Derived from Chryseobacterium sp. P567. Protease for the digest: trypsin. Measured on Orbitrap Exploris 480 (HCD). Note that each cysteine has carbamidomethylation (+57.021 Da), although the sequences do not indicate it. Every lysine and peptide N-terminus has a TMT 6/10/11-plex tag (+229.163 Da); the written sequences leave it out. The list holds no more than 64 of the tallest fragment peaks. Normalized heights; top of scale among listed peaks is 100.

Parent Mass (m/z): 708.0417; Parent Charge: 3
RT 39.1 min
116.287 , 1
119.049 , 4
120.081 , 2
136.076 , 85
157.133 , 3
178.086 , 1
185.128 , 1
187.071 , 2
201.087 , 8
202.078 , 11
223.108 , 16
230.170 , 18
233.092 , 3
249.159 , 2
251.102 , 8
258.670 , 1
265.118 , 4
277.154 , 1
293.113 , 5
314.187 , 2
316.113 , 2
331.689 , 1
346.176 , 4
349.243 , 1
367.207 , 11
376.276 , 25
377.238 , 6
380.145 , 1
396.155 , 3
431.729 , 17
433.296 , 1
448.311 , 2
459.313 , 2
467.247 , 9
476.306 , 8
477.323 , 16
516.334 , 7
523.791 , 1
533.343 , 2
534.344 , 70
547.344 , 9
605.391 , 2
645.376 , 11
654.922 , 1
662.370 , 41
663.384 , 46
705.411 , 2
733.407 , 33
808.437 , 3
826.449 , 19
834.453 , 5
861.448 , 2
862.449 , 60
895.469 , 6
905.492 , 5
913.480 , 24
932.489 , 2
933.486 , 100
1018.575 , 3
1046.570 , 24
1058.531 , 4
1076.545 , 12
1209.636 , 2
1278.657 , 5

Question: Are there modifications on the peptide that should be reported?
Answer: No reportable modification.

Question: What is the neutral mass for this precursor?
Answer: Computed: 2121.103 Da. Method: (m/z − 1.00728) × 3.

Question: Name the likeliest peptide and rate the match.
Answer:
1. FVADAEAIYSYEGTK (0.99)

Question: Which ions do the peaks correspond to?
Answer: imm. F at 120.08, imm. Y at 136.08, internal AI-CO at 157.13, internal AI at 185.13, internal AD at 187.07, internal AE at 201.09, internal YS-CO at 223.11, intact tag at 230.17, internal YS-H2O at 233.09, internal IY-CO at 249.16, internal YS at 251.10, y3-H2O²⁺ at 258.67, internal YE-CO at 265.12, internal IY at 277.15, internal YE at 293.11, internal DAE at 316.11, a1 at 349.24, y1 at 376.28, b1 at 377.24, internal SYE at 380.15, a2 at 448.31, y2-H2O at 459.31, b2 at 476.31, y2 at 477.32, y3-H2O at 516.33, y3 at 534.34, b3 at 547.34, y4-H2O at 645.38, b4 at 662.37, y4 at 663.38, a5 at 705.41, b5 at 733.41, y5-H2O at 808.44, y5 at 826.45, a6 at 834.45, b6 at 862.45, y6-H2O at 895.47, a7 at 905.49, y6 at 913.48, b7 at 933.49, a8 at 1018.58, b8 at 1046.57, y7-H2O at 1058.53, y7 at 1076.55, b9 at 1209.64, b10-H2O at 1278.66

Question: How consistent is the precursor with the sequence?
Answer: Since the calculated m/z is 708.0418, the error works out to -0.1 ppm.

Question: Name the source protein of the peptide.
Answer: Acyl-CoA dehydrogenase (EG352_13785, A0AAD0YWK9, Chryseobacterium indologenes), residues 420 to 434; the same sequence is also encoded elsewhere (other genes: 5).

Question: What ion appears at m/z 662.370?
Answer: You are looking at b4 at m/z 662.370, which corresponds to the first 4 residues (FVAD), charge 1+.